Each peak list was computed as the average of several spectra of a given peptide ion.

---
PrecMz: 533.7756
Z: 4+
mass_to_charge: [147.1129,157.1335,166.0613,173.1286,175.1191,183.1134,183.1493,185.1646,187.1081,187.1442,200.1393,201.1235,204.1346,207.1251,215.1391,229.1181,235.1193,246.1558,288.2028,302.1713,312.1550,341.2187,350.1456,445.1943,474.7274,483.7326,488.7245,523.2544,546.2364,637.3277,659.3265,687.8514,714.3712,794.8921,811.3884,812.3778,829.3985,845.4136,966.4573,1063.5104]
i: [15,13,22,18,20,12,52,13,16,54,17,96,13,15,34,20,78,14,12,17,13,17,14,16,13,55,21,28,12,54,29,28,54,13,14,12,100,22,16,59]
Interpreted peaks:
y(1)+: 147.1129
y(3)+: 341.2187
y(6)+: 714.3712
y(7)+: 829.3985
y(8)+: 966.4573
y(8)++: 483.7326
y(9)+: 1063.5104
y(11)++: 637.3277
y(12)++: 687.8514
y(14)++: 794.8921
b(2)+: 215.1391
b(6)+: 659.3265
y(7)-NH3+: 812.3778
b(3)-H2O+: 312.1550
a(2)+: 187.1442
a(3)+: 302.1713
internal VT-CO: 173.1286
internal VT-H2O: 183.1134
internal VT: 201.1235
internal PH-CO: 207.1251
internal N[Deamidated]I: 229.1181
internal PH: 235.1193
internal PHN[Deamidated]: 350.1456
internal N[Deamidated]ITD: 445.1943
Match: ITN[Deamidated]ITDVTPIPHN[Deamidated]GC[Carbamidomethyl]RPPK 99%
Mods: deamidation on N3, deamidation on N13 and carbamidomethylation on C15 | Explained intensity: 73% | Organism: Escherichia coli | Order taken from the database: I1-T2, N3-T5, P9-I10, G14-R16

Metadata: Sample species: Escherichia coli. Spectra were acquired by HCD fragmentation.